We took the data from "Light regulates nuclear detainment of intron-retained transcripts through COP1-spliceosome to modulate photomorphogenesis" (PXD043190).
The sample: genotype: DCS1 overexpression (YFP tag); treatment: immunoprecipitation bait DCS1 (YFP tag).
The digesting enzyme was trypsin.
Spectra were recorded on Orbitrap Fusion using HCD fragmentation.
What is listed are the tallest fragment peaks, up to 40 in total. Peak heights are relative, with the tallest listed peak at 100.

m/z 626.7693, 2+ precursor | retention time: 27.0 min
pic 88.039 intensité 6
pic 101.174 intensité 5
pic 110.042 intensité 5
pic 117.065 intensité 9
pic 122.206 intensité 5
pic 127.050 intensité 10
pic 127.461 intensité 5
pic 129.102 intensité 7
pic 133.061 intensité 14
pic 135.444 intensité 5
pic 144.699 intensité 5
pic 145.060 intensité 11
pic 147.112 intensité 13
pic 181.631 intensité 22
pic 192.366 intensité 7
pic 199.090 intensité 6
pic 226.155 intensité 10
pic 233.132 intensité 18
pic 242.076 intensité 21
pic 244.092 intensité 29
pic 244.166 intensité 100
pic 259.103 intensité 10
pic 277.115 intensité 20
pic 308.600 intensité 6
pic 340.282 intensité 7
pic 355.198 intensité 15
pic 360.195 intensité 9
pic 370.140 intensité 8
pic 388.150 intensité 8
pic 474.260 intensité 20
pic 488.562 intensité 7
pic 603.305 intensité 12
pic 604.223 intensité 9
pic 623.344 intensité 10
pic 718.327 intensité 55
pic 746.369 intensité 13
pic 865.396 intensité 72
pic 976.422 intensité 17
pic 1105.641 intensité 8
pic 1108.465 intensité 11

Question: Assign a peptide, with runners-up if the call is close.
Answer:
  GSDQFDETEPK (99%)

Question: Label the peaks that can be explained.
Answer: 244.166 (y2), 865.396 (y7), 718.327 (y6), 244.092 (int(DQ)), 242.076 (b3-H2O), 474.260 (y4), 976.422 (y8-NH3), 355.198 (y3-H2O), 147.112 (y1), 603.305 (y5), 145.060 (b2), 1108.465 (y9), 226.155 (y2-H2O), 127.050 (b2-H2O), 117.065 (a2), 370.140 (b4-H2O), 388.150 (b4), 129.102 (y1-H2O), 88.039 (Imm-D)